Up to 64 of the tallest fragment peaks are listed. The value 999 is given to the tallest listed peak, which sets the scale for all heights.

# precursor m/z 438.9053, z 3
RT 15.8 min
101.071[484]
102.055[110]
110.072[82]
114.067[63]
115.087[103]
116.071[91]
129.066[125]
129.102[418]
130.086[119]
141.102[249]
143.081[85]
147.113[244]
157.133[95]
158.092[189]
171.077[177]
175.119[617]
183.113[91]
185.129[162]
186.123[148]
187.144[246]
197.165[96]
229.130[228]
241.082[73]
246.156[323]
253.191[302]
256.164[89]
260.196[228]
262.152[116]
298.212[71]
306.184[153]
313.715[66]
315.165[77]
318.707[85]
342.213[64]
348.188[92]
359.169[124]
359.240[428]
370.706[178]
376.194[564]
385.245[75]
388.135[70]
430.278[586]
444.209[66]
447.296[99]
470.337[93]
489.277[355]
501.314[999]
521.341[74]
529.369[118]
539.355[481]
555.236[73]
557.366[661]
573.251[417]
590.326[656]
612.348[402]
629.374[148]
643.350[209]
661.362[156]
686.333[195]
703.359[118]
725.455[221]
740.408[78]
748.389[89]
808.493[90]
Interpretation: [Carbamidomethyl]-KEEELQAALAR
Confidence: 0.50
Close rivals: KE[Carbamidomethyl]EELQAALAR, 0.25; K[Carbamidomethyl]EEELQAALAR, 0.10
Neutral mass: 1313.694 Da
Annotated peaks (first sequence): [(501.314, "y(5)+"), (175.119, "y(1)+"), (430.278, "y(4)+"), (101.071, "Imm-Q"), (359.240, "y(3)+"), (573.251, "b(4)+"), (612.348, "y(6)-NH3+"), (246.156, "y(2)+"), (229.130, "y(2)-NH3+"), (686.333, "b(5)+"), (158.092, "y(1)-NH3+"), (186.123, "b(1)+"), (629.374, "y(6)+"), (102.055, "Imm-E"), (256.164, "AAL internal"), (315.165, "b(2)+"), (555.236, "b(4)-H2O+"), (388.135, "EEE internal"), (444.209, "b(3)+"), (342.213, "y(3)-NH3+")]

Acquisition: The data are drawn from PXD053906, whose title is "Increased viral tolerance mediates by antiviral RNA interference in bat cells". The biological source of the sample is Pteropus alecto. Digestion was done with trypsin. Run on Q Exactive HF, fragmented with HCD.